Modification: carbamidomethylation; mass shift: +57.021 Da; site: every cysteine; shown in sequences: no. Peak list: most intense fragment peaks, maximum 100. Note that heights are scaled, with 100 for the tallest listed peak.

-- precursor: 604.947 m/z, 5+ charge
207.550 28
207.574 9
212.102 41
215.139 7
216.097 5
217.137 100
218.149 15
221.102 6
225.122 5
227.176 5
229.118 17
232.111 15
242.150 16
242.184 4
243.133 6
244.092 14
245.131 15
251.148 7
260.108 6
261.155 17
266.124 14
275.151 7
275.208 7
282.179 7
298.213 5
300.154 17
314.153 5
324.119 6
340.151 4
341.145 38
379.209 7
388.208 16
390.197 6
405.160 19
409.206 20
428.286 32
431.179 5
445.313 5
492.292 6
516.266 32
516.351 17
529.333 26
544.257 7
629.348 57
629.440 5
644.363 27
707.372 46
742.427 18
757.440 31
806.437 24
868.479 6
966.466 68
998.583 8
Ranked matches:
* LHHQLIPNEIEVEPRFPKDVLAGLKK: very likely
Modified residues: none
Elemental formula: C139H226N38O37
Explained intensity: 28%
Bond coverage: 9 of 25
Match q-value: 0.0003
From protein: Scol-GGT (A0A646QD69)
Position in protein: 505-530
Neutral mass: 3019.699 Da
Peak labels:
  629.35 b5
  341.15 internal PNE
  428.29 y4-NH3
  516.27 b4
  742.43 b6
  516.35 y5
  388.21 b3
  242.15 internal LAG
  275.21 y2
  251.15 b2
  379.21 internal HQL
  492.29 internal HQLI
  629.44 y6
  445.31 y4

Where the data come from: Whole venoms from individual scolopendromorph centipedes were digested with trypsin and analysed by LC-MS/MS to characterise venom protein composition. Each individual venom sample was injected in technical triplicate, with spiked E. coli protein standards for label-free quantification. Recorded for this sample: organism: Hemiscolopendra marginata; material: whole venom; extract: tryptic digest with spiked E. coli protein standards. Digestion of the proteins employed trypsin. MS/MS acquired on Q Exactive HF.